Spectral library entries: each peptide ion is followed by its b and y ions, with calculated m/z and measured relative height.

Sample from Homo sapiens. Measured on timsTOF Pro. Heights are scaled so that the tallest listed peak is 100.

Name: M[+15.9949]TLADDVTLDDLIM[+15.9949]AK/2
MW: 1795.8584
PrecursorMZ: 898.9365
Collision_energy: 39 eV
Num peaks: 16
249.09 81 b(2)
362.17 95 b(3)
365.19 65 y(3)
433.21 33 b(4)
478.27 55 y(4)
548.24 54 b(5)
591.35 84 y(5)
663.27 43 b(6)
706.38 39 y(6)
762.33 53 b(7)
821.41 100 y(7)
934.49 23 y(8)
976.47 41 b(9)
1035.54 60 y(9)
1134.61 32 y(10)
1435.70 47 y(13)

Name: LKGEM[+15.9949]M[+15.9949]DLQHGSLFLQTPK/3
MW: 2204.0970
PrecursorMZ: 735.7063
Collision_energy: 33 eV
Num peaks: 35
242.19 33 b(2)
244.17 52 y(2)
345.21 28 y(3)
419.18 100 b(7)(2+)
467.27 49 y(8)(2+)
473.27 59 y(4)
475.72 47 b(8)(2+)
539.75 40 b(9)(2+)
564.31 61 y(10)(2+)
575.29 18 b(5)
608.28 62 b(10)(2+)
628.34 30 y(11)(2+)
636.79 73 b(11)(2+)
680.31 55 b(12)(2+)
684.89 33 y(12)(2+)
722.32 80 b(6)
733.42 30 y(6)
736.85 96 b(13)(2+)
742.40 18 y(13)(2+)
810.38 57 b(14)(2+)
815.92 54 y(14)(2+)
837.35 27 b(7)
846.51 26 y(7)
866.92 43 b(15)(2+)
889.43 46 y(15)(2+)
930.95 47 b(16)(2+)
933.54 38 y(8)
950.43 24 b(8)
953.96 31 y(16)(2+)
981.48 4 b(17)(2+)
982.47 50 y(17)(2+)
990.56 31 y(9)
1078.49 28 b(9)
1127.62 28 y(10)
1255.68 31 y(11)

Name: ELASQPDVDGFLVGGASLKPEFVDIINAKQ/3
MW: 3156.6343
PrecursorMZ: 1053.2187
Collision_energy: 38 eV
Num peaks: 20
314.17 44 b(3)
401.20 95 b(4)
401.23 50 y(7)(2+)
529.26 100 b(5)
573.34 12 y(5)
626.31 6 b(6)
637.34 50 y(11)(2+)
686.42 41 y(6)
701.39 74 y(12)(2+)
801.45 63 y(7)
801.45 12 y(14)(2+)
840.41 42 b(8)
893.99 44 y(17)(2+)
1047.58 42 y(9)
1159.53 7 b(11)
1159.62 51 y(22)(2+)
1176.63 19 y(10)
1266.67 41 y(24)(2+)
1315.20 55 y(25)(2+)
1422.74 40 y(27)(2+)

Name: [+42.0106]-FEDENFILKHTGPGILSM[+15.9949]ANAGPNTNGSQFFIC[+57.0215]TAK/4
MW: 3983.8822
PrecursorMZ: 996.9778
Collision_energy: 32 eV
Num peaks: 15
443.73 55 y(7)(2+)
479.23 69 y(4)
579.78 100 y(10)(2+)
592.31 70 y(5)
636.81 49 y(11)(2+)
739.38 13 y(6)
792.88 76 y(14)(2+)
821.39 6 y(15)(2+)
856.91 52 y(16)(2+)
886.45 74 y(7)
913.93 29 y(17)(2+)
1014.51 58 y(8)
1158.56 41 y(10)
1172.57 35 b(21)(2+)
1201.08 44 b(22)(2+)